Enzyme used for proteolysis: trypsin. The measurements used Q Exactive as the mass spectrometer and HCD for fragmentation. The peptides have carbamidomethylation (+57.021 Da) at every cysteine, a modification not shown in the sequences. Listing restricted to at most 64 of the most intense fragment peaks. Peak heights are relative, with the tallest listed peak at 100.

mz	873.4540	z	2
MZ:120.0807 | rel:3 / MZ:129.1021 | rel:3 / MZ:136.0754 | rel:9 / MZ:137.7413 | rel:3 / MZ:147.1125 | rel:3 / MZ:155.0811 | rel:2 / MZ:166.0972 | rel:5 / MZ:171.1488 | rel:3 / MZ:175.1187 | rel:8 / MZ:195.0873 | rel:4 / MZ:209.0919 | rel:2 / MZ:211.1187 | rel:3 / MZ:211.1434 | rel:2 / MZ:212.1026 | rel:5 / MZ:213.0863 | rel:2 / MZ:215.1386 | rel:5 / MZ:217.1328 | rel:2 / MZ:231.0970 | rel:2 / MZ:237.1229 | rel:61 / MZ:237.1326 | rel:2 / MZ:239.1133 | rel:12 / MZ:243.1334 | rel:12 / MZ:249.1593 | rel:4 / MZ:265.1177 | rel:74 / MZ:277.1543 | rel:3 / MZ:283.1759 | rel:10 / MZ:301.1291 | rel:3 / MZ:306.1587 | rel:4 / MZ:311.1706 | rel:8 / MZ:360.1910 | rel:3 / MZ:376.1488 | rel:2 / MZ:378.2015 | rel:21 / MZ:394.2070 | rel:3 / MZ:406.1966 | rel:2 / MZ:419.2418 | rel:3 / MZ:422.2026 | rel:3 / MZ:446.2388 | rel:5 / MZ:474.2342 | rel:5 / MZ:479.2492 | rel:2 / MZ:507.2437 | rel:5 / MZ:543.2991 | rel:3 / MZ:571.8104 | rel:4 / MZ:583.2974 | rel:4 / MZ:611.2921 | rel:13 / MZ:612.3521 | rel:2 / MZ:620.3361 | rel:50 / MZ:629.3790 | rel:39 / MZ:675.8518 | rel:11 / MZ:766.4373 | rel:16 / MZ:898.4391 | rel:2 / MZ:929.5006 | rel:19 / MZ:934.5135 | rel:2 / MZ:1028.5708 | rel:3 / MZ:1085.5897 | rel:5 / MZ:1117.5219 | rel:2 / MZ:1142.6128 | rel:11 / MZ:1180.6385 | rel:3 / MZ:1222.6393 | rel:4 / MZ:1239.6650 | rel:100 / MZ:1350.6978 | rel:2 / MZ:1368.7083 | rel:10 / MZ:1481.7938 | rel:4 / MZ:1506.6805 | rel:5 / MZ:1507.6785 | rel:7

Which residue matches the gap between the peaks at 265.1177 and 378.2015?
The gap equals 113.0838 and corresponds to leucine or isoleucine (L/I), which has a residue mass of 113.0841.

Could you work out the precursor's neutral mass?
1744.893 Da, the result of (m/z minus 1.00728) times 2.

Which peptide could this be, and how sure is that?
1. TYLEPGGVYHPLIMR | 0.99

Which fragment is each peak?
y11 = 1239.6650, b2 = 265.1177, a2 = 237.1229, y11(2+) = 620.3361, y5 = 629.3790, b3 = 378.2015, y7 = 929.5006, y6 = 766.4373, internal PGGVYH = 611.2921, internal LE = 243.1334, y10 = 1142.6128, y12-H2O(2+) = 675.8518, y12 = 1368.7083, imm Y = 136.0754, internal PGGV = 311.1706, y1 = 175.1187, y9 = 1085.5897, b4 = 507.2437, internal PGG = 212.1026, internal LE-CO = 215.1386, internal PGGVY = 474.2342, y2 = 306.1587, y13 = 1481.7938, y11-NH3 = 1222.6393, y10(2+) = 571.8104, internal YL-CO = 249.1593, b3-H2O = 360.1910, y9(2+) = 543.2991, y3 = 419.2418, y8 = 1028.5708, internal YL = 277.1543, internal YH = 301.1291, a4 = 479.2492, internal PG = 155.0811, internal PL = 211.1434, internal YLE = 406.1966, y5-NH3 = 612.3521, b10 = 1117.5219, y12-H2O = 1350.6978

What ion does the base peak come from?
The m/z 1239.6650 peak is y11, meaning the last 11 residues (PGGVYHPLIMR), charge 1+.

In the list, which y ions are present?
y1, y2, y3, y5, y6, y7, y8, y9, y10, y11, y12 and y13.

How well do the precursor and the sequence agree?
m/z calculated: 873.4558. Resulting error: -2.1 ppm.

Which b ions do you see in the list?
b2, b3, b4 and b10.